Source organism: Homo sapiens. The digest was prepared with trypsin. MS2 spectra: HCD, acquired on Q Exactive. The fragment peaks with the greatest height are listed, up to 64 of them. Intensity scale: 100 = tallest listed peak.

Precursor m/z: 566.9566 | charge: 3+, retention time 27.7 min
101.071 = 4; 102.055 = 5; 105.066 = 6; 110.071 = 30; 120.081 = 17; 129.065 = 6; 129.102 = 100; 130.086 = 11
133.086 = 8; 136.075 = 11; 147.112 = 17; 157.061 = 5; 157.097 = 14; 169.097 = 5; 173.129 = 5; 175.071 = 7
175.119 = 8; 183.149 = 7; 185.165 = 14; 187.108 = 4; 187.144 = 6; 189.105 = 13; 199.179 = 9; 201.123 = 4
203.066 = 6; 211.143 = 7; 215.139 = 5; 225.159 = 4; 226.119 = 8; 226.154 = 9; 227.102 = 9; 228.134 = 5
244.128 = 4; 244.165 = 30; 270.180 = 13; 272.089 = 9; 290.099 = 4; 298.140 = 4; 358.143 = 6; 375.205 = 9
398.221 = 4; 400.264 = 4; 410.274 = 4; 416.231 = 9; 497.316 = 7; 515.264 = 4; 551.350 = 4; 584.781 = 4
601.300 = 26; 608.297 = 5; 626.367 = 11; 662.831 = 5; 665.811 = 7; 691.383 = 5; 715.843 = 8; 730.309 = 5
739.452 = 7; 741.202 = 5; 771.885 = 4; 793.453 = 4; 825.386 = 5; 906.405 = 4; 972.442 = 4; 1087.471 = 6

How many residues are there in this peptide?
It has 15 residues.

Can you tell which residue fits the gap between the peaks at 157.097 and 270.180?
Subtraction gives 113.083, which matches the residue mass of leucine or isoleucine (L/I) (113.084).

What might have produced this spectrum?
- GVIVDKDFSHPQ(deam)MPK - secure, 98%

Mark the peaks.
129.102 → a2
110.071 → imm(H)
244.165 → y2
601.300 → y5
147.112 → y1
120.081 → imm(F)
157.097 → b2
270.180 → b3
130.086 → y1-NH3
227.102 → internal-PQ(deam)
226.154 → y2-H2O
375.205 → y3
665.811 → y11^2
358.143 → internal-PQ(deam)M
1087.471 → y9
608.297 → y10^2
825.386 → y7
662.831 → b12^2
244.128 → internal-DK
771.885 → y13^2

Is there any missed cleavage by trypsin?
Cleavage was missed after K6, for a total of 1.

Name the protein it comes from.
T-complex protein 1 subunit epsilon (CCT5, P48643), residues 227 to 241.

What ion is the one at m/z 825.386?
The ion y7 accounts for m/z 825.386: the last 7 residues (SHPQMPK), charge 1+.